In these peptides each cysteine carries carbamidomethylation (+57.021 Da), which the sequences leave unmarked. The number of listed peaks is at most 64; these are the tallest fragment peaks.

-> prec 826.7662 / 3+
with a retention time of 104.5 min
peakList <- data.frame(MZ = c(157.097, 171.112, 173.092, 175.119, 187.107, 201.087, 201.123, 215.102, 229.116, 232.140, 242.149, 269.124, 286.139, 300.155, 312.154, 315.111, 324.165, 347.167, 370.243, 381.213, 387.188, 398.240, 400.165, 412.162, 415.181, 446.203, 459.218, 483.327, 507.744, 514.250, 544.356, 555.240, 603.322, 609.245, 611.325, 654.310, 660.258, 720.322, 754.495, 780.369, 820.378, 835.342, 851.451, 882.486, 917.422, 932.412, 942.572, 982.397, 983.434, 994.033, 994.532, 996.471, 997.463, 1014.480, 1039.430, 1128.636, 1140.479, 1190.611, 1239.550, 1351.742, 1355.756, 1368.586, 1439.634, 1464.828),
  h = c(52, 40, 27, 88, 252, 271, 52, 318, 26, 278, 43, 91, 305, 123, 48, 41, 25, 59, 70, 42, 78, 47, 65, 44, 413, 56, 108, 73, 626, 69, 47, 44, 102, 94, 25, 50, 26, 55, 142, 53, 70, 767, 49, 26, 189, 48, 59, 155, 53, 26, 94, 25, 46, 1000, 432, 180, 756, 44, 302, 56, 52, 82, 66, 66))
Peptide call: LKQIPGNMPSLTAIPPGCPFSPR
Est. probability: 90%
Monoisotopic mass: 2477.2923 Da; Precursor mass error: -6.3 ppm; Share of listed intensity explained: 31%; Backbone bonds with an ion: 9 of 22; Source protein: Oligopeptide/dipeptide ABC transporter, ATP-binding protein (SPO3777, Q5LLY8); Residues: 279-301; Taxon: Ruegeria pomeroyi
Fragment matches: y(1) (175.119), int(PGN) (269.124), int(PGC) (315.111), b(3) (370.243), int(PGNM) (400.165), int(PPGC) (412.162), y(8)^2 (459.218), b(4) (483.327), y(9)^2 (507.744), y(5) (603.322), y(7) (820.378), b(8) (882.486), y(8) (917.422), y(9)-18 (996.471), y(9)-17 (997.463), y(9) (1014.480), b(13) (1351.742), b(14) (1464.828)
Probably mixed in: DVAEVTGFPEMMDGR [z=2] - b(2) (215.102), y(2) (232.140), b(3) (286.139), y(3) (347.167), b(4) (415.181), b(5) (514.250), y(5) (609.245), y(7) (835.342), y(9) (1039.430), y(10) (1140.479), y(11) (1239.550), y(12) (1368.586), y(13) (1439.634)

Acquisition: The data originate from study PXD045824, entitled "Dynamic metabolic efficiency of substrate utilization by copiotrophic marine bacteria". Species in the dataset: Alteromonas macleodii and Ruegeria pomeroyi DSS-3. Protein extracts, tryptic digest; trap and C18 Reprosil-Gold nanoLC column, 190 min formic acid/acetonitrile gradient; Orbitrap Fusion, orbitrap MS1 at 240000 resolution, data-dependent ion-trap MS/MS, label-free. Sample conditions: strain: DSS-3; material: cells; medium: acetate. Proteins were cut into peptides with trypsin. Acquired on Orbitrap Fusion.